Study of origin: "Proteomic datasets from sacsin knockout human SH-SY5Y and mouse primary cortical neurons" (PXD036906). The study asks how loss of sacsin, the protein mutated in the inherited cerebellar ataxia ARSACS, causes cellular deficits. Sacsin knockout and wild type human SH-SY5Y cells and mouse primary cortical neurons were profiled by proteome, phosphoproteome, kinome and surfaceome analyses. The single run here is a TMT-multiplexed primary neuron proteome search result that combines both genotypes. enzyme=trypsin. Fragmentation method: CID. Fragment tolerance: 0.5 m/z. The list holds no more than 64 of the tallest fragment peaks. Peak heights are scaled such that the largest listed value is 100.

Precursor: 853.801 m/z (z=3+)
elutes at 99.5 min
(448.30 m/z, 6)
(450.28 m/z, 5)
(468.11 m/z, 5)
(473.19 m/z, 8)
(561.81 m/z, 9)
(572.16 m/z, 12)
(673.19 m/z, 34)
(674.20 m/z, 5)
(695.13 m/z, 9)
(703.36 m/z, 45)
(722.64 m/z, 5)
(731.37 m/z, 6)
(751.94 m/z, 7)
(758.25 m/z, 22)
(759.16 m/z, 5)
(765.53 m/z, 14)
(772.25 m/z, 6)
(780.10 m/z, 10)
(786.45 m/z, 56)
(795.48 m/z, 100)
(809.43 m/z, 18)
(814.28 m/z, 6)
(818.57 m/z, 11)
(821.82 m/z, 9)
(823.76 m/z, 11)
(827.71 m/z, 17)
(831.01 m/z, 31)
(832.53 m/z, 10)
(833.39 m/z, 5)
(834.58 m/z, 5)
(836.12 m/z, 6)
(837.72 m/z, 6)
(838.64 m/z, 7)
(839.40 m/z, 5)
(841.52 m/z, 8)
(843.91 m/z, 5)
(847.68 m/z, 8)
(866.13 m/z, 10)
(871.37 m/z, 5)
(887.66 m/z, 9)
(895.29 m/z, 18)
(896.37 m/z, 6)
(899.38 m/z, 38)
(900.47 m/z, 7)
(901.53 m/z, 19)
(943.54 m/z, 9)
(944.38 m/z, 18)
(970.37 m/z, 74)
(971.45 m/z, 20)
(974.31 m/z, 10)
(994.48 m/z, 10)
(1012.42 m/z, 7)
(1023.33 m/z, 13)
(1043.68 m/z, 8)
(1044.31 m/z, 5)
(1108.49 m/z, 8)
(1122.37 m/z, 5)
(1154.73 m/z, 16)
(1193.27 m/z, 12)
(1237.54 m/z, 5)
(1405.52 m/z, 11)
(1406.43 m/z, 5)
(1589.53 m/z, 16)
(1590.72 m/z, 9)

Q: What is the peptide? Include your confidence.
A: (+229.16)-NTLDLIAPSPADVQHWVQGLR - very high

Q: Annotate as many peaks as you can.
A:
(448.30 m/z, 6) y7^2
(450.28 m/z, 5) ?
(468.11 m/z, 5) ?
(473.19 m/z, 8) y4
(561.81 m/z, 9) y9^2
(572.16 m/z, 12) y5
(673.19 m/z, 34) b4
(674.20 m/z, 5) b4 13C
(695.13 m/z, 9) ?
(703.36 m/z, 45) y12^2
(722.64 m/z, 5) ?
(731.37 m/z, 6) ?
(751.94 m/z, 7) ?
(758.25 m/z, 22) y6
(759.16 m/z, 5) y6 13C
(765.53 m/z, 14) ?
(772.25 m/z, 6) ?
(780.10 m/z, 10) ?
(786.45 m/z, 56) y14-18^2 or b5
(795.48 m/z, 100) y14^2
(809.43 m/z, 18) ?
(814.28 m/z, 6) ?
(818.57 m/z, 11) ?
(821.82 m/z, 9) y15-18^2
(823.76 m/z, 11) b14-18^2
(827.71 m/z, 17) ?
(831.01 m/z, 31) y15^2
(832.53 m/z, 10) ?
(833.39 m/z, 5) ?
(834.58 m/z, 5) ?
(836.12 m/z, 6) ?
(837.72 m/z, 6) ?
(838.64 m/z, 7) ?
(839.40 m/z, 5) ?
(841.52 m/z, 8) ?
(843.91 m/z, 5) ?
(847.68 m/z, 8) p-18^3
(866.13 m/z, 10) ?
(871.37 m/z, 5) a6
(887.66 m/z, 9) y16^2
(895.29 m/z, 18) y7
(896.37 m/z, 6) y7 13C
(899.38 m/z, 38) b6
(900.47 m/z, 7) b6 13C
(901.53 m/z, 19) b15^2
(943.54 m/z, 9) ?
(944.38 m/z, 18) y17^2
(970.37 m/z, 74) b7
(971.45 m/z, 20) b7 13C
(974.31 m/z, 10) ?
(994.48 m/z, 10) b16^2
(1012.42 m/z, 7) ?
(1023.33 m/z, 13) y8
(1043.68 m/z, 8) ?
(1044.31 m/z, 5) ?
(1108.49 m/z, 8) y20^2 or b18^2
(1122.37 m/z, 5) y9
(1154.73 m/z, 16) ?
(1193.27 m/z, 12) b20^2
(1237.54 m/z, 5) y10
(1405.52 m/z, 11) y12
(1406.43 m/z, 5) y12 13C
(1589.53 m/z, 16) y14
(1590.72 m/z, 9) y14 13C